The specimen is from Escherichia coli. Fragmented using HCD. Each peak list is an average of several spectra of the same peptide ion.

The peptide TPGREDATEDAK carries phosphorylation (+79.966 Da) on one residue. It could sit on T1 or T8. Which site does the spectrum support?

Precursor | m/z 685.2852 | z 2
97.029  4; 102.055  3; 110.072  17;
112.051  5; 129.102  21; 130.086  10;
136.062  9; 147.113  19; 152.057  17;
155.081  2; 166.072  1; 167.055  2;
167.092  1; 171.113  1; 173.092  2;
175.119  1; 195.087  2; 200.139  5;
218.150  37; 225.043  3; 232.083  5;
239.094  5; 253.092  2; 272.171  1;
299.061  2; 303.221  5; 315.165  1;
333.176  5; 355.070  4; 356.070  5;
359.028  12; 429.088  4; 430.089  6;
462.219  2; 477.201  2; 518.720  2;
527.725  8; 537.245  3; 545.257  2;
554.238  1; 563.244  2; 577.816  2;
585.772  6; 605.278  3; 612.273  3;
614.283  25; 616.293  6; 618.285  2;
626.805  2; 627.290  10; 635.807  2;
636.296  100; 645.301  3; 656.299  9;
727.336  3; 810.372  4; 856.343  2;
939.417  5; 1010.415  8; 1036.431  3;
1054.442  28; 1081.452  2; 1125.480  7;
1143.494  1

T8 bears the modification, and the peptide is TPGREDAT[Phospho]EDAK. Supporting ion data: b6 at 656.299 and b7 at 727.336. Fit: T8, not T1.

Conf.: 0.99
Fragment assignments:
mz,ion
102.055,imm(E)
129.102,y1-18
130.086,y1-17
147.113,y1
155.081,internal PG
171.113,a2
200.139,y2-18
218.150,y2
315.165,y3-18
333.176,y3
462.219,y4
527.725,b10-98(2+)
537.245,y10-98(2+)
545.257,y5-98
563.244,b11-98(2+)
585.772,y11-98(2+)
616.293,y6-98
636.296,precursor-98(2+)
656.299,b6
727.336,b7
810.372,b8-98
939.417,b9-98
1054.442,b10-98
1125.480,b11-98